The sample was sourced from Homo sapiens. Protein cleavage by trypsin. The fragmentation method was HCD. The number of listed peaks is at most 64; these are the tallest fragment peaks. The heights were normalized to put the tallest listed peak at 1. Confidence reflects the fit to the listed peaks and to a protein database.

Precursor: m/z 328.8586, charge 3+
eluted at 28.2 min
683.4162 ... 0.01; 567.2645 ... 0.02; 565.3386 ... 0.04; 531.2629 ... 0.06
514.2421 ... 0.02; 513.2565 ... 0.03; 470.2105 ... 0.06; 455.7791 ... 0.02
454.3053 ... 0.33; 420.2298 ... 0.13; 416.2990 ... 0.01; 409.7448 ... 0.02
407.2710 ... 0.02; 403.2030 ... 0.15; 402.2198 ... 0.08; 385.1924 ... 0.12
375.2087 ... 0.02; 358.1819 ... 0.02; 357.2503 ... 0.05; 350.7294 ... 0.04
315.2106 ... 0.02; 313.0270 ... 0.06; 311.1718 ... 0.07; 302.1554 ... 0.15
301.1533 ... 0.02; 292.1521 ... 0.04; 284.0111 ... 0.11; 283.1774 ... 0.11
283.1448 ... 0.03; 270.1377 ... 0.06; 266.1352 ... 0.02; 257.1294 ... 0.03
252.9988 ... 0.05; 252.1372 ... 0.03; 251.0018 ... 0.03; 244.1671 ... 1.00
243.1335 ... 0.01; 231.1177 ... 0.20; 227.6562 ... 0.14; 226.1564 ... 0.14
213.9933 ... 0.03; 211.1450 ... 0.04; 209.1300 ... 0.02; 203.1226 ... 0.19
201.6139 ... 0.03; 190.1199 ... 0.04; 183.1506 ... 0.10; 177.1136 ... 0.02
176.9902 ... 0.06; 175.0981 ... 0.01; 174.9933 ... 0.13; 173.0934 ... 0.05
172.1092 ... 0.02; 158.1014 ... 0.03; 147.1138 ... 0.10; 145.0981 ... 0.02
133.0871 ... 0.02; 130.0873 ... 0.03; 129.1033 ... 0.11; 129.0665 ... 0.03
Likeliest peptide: MVATQPIPK
Confidence: secure
Calculated mass: 983.5474 Da; Mass error: +6.7 ppm; Matched intensity: 67%; Backbone bonds with an ion: 7 of 8; Taxon: Homo sapiens; Neutral mass: 983.554 Da
Identified fragments:
683.4162 ... 0.01 = y6; 567.2645 ... 0.02 = ?; 565.3386 ... 0.04 = y5-NH3; 531.2629 ... 0.06 = b5
514.2421 ... 0.02 = ?; 513.2565 ... 0.03 = b5-H2O; 470.2105 ... 0.06 = ?; 455.7791 ... 0.02 = ?
454.3053 ... 0.33 = y4; 420.2298 ... 0.13 = ?; 416.2990 ... 0.01 = ?; 409.7448 ... 0.02 = ?
407.2710 ... 0.02 = ?; 403.2030 ... 0.15 = b4; 402.2198 ... 0.08 = ?; 385.1924 ... 0.12 = b4-H2O
375.2087 ... 0.02 = a4; 358.1819 ... 0.02 = ?; 357.2503 ... 0.05 = y3; 350.7294 ... 0.04 = ?
315.2106 ... 0.02 = ?; 313.0270 ... 0.06 = ?; 311.1718 ... 0.07 = ?; 302.1554 ... 0.15 = b3
301.1533 ... 0.02 = ATQ internal; 292.1521 ... 0.04 = ?; 284.0111 ... 0.11 = ?; 283.1774 ... 0.11 = ?
283.1448 ... 0.03 = ?; 270.1377 ... 0.06 = ?; 266.1352 ... 0.02 = ?; 257.1294 ... 0.03 = ?
252.9988 ... 0.05 = ?; 252.1372 ... 0.03 = ?; 251.0018 ... 0.03 = ?; 244.1671 ... 1.00 = y2
243.1335 ... 0.01 = ?; 231.1177 ... 0.20 = b2; 227.6562 ... 0.14 = y4++; 226.1564 ... 0.14 = y2-H2O
213.9933 ... 0.03 = ?; 211.1450 ... 0.04 = PI internal; 209.1300 ... 0.02 = ?; 203.1226 ... 0.19 = a2
201.6139 ... 0.03 = ?; 190.1199 ... 0.04 = ?; 183.1506 ... 0.10 = PI-CO internal; 177.1136 ... 0.02 = ?
176.9902 ... 0.06 = ?; 175.0981 ... 0.01 = ?; 174.9933 ... 0.13 = ?; 173.0934 ... 0.05 = AT internal
172.1092 ... 0.02 = ?; 158.1014 ... 0.03 = ?; 147.1138 ... 0.10 = y1; 145.0981 ... 0.02 = AT-CO internal
133.0871 ... 0.02 = ?; 130.0873 ... 0.03 = y1-NH3; 129.1033 ... 0.11 = y1-H2O; 129.0665 ... 0.03 = ?